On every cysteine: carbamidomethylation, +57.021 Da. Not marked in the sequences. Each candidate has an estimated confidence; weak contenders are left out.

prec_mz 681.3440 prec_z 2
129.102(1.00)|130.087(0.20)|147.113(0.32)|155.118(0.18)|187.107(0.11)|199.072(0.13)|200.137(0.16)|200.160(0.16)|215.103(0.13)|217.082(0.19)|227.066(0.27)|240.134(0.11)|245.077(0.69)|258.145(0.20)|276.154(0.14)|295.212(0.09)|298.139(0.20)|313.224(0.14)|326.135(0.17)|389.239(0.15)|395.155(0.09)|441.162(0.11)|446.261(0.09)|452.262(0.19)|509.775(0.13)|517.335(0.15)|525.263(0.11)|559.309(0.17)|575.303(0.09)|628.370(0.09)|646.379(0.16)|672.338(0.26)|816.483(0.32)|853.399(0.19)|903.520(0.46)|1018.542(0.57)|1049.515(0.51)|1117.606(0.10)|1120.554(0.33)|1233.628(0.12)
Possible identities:
* EDVDSGLEKLEK (0.99)
PTMs: none
Chemical formula: C57H96N14O24
Calculated mass: 1360.6722 Da
Mass error: +0.9 ppm
Backbone bonds with an ion: 9 of 11
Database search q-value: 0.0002
Neutral mass: 1360.673 Da
Residues whose order the peaks leave open: E1-D2, G6-L7
Marked peaks: 129.102 y1-H2O, 130.087 y1-NH3, 147.113 y1, 187.107 int DV-CO, 215.103 int DV, 217.082 a2, 227.066 b2-H2O, 245.077 b2, 258.145 y2-H2O, 276.154 y2, 326.135 b3-H2O, 389.239 y3, 441.162 b4-H2O, 452.262 y8++, 509.775 y9++, 517.335 y4, 559.309 y10++, 628.370 y5-H2O, 646.379 y5, 672.338 prec-H2O++, 816.483 y7, 903.520 y8, 1018.542 y9, 1117.606 y10
Likely co-fragmented peptide: KLAPVYDELGEK/2 at m/z 681.37, with 313.224 b3, 446.261 y4, 575.303 y5, 853.399 y7, 1049.515 y9, 1120.554 y10

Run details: The origin of the sample is Tenebrio molitor. Conditions of this sample: material: ovary; time: 1 days post-eclosion. Protein digestion was performed with trypsin. Fragmentation: HCD; instrument: Q Exactive HF.